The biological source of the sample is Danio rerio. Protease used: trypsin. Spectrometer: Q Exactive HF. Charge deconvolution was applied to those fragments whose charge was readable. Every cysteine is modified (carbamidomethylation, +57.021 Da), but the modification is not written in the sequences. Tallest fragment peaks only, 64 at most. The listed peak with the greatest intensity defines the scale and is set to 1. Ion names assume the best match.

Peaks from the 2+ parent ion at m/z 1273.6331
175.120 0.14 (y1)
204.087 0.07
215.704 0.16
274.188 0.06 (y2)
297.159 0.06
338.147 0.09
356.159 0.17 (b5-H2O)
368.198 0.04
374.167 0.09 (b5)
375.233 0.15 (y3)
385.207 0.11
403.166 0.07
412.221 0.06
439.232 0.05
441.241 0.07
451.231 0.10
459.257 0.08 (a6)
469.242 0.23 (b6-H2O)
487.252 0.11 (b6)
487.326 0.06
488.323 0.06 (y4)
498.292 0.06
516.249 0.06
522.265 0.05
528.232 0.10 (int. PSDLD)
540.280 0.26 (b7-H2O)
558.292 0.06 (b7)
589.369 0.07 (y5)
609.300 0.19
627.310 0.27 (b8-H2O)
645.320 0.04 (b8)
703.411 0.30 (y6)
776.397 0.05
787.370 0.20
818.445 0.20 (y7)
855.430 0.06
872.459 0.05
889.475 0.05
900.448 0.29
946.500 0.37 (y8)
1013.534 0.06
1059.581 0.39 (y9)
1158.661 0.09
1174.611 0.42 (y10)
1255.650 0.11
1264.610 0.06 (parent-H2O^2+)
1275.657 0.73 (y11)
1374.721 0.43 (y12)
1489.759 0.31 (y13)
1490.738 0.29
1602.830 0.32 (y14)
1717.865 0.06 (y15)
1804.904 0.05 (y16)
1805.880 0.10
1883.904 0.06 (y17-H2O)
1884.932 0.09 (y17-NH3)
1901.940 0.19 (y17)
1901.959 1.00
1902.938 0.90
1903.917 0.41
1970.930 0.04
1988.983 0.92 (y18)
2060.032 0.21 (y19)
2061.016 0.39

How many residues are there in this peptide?
Length: 25 residues.

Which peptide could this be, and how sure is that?
TAGGSIASPSDLDVTDIQDNTLTVR
Match confidence: 99%

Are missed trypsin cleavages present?
Zero missed sites.

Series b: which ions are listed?
b5, b6, b7 and b8.